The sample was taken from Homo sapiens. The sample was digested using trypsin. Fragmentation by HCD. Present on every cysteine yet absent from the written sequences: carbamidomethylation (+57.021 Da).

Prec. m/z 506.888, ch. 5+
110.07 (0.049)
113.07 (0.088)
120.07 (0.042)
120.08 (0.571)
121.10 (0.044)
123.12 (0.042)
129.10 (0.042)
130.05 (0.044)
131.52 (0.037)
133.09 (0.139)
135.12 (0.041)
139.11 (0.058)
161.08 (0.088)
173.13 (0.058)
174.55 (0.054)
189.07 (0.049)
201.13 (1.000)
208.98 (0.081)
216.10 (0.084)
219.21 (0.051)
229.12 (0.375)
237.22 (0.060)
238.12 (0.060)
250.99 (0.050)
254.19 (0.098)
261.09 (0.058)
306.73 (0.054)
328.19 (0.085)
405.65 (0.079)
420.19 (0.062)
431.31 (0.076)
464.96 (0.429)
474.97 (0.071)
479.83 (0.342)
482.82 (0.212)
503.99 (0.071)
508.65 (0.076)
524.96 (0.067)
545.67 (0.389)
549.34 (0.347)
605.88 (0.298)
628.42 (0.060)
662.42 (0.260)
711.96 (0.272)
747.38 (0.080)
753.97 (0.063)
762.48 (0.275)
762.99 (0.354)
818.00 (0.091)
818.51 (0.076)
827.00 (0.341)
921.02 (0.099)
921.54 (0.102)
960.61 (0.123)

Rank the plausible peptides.
DIVSQFGMETVILHTALMLKKR [high, 99%]

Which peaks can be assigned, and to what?
| m/z | ion |
|---|---|
| 110.07 | imm(H) |
| 120.08 | imm(F) |
| 161.08 | internal-GM-CO |
| 189.07 | internal-GM |
| 201.13 | a2 |
| 216.10 | internal-SQ |
| 229.12 | b2 |
| 261.09 | internal-ME |
| 328.19 | b3 |
| 420.19 | internal-SQFG |
| 431.31 | y3 |
| 474.97 | y12^3 |
| 508.65 | y13^3 |
| 549.34 | y9^2 |
| 605.88 | y10^2 |
| 662.42 | y11^2 |
| 711.96 | y12^2 |
| 747.38 | b7 |
| 753.97 | y13-NH3^2 |
| 762.48 | y13^2 |
| 762.99 | y13^2 isotope |
| 818.00 | y14-H2O^2 |
| 827.00 | y14^2 |
| 921.02 | y16^2 |
| 960.61 | y8 |

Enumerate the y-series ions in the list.
y3, y8, y9, y10, y11, y12, y13, y14 and y16.

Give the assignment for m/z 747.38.
Ion b7 is the peak at m/z 747.38: the first 7 residues (DIVSQFG), charge 1+.